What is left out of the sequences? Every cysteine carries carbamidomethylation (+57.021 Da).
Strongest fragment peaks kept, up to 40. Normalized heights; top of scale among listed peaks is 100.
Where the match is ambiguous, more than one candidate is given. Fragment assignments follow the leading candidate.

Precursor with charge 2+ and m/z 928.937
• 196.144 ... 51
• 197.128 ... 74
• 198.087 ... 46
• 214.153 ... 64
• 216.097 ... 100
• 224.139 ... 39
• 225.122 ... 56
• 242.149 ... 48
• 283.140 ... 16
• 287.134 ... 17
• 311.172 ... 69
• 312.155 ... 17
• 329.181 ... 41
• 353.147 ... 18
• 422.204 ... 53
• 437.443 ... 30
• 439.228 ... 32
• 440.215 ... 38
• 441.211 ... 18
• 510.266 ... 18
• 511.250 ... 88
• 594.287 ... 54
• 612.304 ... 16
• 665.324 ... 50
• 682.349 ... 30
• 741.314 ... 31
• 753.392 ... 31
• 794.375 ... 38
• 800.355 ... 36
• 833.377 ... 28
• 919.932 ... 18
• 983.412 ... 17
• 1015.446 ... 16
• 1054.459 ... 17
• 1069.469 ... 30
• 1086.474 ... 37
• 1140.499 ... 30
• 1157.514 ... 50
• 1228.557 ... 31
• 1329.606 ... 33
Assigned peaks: y8 = 800.355, y10 = 1015.446, y11 = 1086.474, y12 = 1157.514, y13 = 1228.557, y14 = 1329.606, b2 = 242.149, b3 = 329.181, y11-NH3 = 1069.469, y12-NH3 = 1140.499, b2-H2O = 224.139, b2-NH3 = 225.122, b3-H2O = 311.172, b3-NH3 = 312.155, b4-H2O = 439.228, b4-NH3 = 440.215, b5-H2O = 510.266, b5-NH3 = 511.250, b6-NH3 = 612.304, b7-H2O = 682.349, b8-H2O = 753.392, b17-NH3++ = 833.377, a2 = 214.153, parent-H2O++ = 919.932, int. SQ-H2O = 198.087, int. SQ = 216.097, int. SQA = 287.134
Rank 1: QLSQATAAATNHTTDNGVG (prob. 90%)
Modifications: none | Theoretical neutral mass: 1855.8660 Da | Intensity explained: 69% | Order not fixed by the main ion series: Q1-L2, Q4-A5, T10-N11, H12-G19

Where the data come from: The sample analysed here came from Homo sapiens. MS/MS fragmentation: HCD.